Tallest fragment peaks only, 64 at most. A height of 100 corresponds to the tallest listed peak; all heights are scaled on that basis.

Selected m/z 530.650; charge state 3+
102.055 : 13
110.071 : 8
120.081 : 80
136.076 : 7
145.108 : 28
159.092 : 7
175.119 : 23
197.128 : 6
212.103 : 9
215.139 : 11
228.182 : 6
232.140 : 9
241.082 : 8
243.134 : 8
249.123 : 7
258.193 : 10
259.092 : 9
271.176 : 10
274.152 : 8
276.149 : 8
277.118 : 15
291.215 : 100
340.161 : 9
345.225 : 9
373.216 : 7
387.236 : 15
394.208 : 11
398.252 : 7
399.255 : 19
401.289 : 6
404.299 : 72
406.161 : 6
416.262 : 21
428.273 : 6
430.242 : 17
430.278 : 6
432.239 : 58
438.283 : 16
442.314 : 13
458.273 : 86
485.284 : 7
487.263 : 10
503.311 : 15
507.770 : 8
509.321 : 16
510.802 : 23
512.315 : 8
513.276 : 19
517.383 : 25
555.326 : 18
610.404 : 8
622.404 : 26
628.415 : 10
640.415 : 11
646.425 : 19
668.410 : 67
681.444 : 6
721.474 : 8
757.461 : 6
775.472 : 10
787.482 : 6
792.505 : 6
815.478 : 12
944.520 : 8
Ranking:
  (itraq4)-ELAPLFEELIK(itraq4) | 99%
Modifications: an iTRAQ 4-plex tag on the N-terminus and an iTRAQ 4-plex tag on K11; Chemical formula: C70[13C]6H124N14[15N]2O20; Calculated monoisotopic mass: 1588.9320 Da; Intensity explained: 59%; Protein match: Ragulator complex protein LAMTOR3 (Lamtor3, O88653); Residues: 109-119; Observed mass: 1588.928 Da
Ion assignments: 102.055 [immonium E] | 120.081 [immonium F] | 145.108 [intact tag] | 215.139 [int EL-CO] | 241.082 [int EE-H2O] | 243.134 [int EL] | 249.123 [int FE-CO] | 259.092 [int EE] | 274.152 [b1] | 277.118 [int FE] | 291.215 [y1] | 387.236 [b2] | 404.299 [y2] | 406.161 [int FEE] | 430.278 [a3] | 458.273 [b3] | 517.383 [y3] | 555.326 [b4] | 628.415 [y4-H2O] | 640.415 [a5] | 646.425 [y4] | 668.410 [b5] | 757.461 [y5-H2O] | 775.472 [y5] | 787.482 [a6] | 815.478 [b6] | 944.520 [b7]

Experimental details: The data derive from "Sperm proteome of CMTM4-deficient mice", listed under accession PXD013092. The sample was obtained from Mus musculus. The sample: material: sperm; itraq mix: Cmtm4 knockout and wild type. Digested with trypsin. MS/MS acquired on Q Exactive.